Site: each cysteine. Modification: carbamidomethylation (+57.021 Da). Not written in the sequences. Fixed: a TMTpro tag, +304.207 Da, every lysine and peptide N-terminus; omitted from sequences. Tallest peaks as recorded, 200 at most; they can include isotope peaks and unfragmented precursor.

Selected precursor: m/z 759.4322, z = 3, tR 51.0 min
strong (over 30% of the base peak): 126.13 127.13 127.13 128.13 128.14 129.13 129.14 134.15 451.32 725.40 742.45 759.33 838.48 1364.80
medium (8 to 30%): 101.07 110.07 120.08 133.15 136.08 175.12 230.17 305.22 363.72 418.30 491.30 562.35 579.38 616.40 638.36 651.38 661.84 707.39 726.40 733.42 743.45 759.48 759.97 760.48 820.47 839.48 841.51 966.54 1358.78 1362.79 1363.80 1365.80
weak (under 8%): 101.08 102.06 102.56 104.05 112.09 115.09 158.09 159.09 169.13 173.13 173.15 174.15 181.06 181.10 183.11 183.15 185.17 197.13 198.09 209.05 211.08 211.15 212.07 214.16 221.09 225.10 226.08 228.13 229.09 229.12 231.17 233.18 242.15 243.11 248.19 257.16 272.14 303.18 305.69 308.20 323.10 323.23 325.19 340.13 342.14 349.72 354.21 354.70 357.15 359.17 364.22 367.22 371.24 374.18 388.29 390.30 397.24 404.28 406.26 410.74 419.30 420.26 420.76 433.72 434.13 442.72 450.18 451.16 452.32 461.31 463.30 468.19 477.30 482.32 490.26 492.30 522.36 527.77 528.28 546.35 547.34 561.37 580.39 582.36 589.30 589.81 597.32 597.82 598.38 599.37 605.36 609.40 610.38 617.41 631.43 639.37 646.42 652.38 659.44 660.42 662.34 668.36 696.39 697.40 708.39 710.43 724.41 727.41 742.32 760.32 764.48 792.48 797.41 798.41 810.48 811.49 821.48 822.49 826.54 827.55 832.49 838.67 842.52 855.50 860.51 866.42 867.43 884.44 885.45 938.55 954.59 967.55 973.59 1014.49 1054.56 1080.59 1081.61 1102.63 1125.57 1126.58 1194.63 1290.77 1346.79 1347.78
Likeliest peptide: WFSIQNNQLVYQK
Match confidence: secure
Modifications: only the fixed ones
Monoisotopic mass: 2275.2610 Da
Precursor mass error: +6.0 ppm
Backbone bonds with an ion: 12 of 12
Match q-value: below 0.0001
Protein match: Arf-GAP with coiled-coil, ANK repeat and PH domain-containing protein 2 (Acap2, Q6ZQK5)
Taxon: Mus musculus
Measured neutral mass: 2275.275 Da
Order not fixed by the main ion series: none
Explained peaks:
imm(Q): 101.07
imm(F): 120.08
tag reporter: 126.13
tag reporter: 127.13
tag reporter: 127.13
tag reporter: 128.13
tag reporter: 128.14
tag reporter: 129.13
tag reporter: 129.14
tag reporter: 133.15
tag reporter: 134.15
imm(Y): 136.08
imm(W): 159.09
int IQ-28: 214.16
int NN: 229.09
int IQ: 242.15
int QN: 243.11
cleaved tag: 305.22
int QNN: 357.15
y1: 451.32
y1 iso1: 452.32
a1: 463.30
b1: 491.30
b1 iso1: 492.30
y2-18: 561.37
y2-17: 562.35
y2: 579.38
y2 iso1: 580.39
b2: 638.36
b2 iso1: 639.37
a3: 697.40
b3-18: 707.39
b3-18 iso1: 708.39
b3: 725.40
b3 iso1: 726.40
b3 iso2: 727.41
y3: 742.45
y3 iso1: 743.45
b4-18: 820.47
b4-18 iso1: 821.48
b4: 838.48
b4 iso1: 839.48
y4: 841.51
y4 iso1: 842.52
a5: 938.55
y5: 954.59
b5: 966.54
b5 iso1: 967.55
b6: 1080.59
b7: 1194.63

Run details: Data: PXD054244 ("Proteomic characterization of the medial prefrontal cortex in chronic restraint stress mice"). The sample under study is from Mus musculus. Conditions of this sample: material: medial prefrontal cortex. The proteins underwent trypsin digestion. Source instrument: Orbitrap Fusion Lumos.